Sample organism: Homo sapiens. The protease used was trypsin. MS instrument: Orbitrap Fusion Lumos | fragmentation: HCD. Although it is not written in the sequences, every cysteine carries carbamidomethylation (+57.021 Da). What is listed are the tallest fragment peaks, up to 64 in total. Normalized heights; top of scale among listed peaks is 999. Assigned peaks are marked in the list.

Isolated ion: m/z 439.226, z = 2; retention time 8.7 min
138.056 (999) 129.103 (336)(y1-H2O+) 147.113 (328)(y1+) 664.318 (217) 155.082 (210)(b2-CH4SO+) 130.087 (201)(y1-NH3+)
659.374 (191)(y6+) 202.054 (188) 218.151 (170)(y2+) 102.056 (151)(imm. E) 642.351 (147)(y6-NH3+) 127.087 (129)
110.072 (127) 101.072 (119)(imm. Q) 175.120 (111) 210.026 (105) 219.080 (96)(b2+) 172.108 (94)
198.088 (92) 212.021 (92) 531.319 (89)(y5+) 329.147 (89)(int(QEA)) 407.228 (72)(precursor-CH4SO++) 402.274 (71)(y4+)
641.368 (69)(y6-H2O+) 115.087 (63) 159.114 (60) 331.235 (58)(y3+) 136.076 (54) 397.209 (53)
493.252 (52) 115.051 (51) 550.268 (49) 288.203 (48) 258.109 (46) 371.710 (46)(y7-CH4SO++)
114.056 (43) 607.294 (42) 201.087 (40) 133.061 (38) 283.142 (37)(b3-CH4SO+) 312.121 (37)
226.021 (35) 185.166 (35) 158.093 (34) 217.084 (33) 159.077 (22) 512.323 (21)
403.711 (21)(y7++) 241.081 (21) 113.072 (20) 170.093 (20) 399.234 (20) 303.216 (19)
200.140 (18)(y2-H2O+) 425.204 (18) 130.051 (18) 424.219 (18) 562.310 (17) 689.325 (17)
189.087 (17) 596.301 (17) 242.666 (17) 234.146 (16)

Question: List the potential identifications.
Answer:
- AM[+15.9949]QEALAK: 99%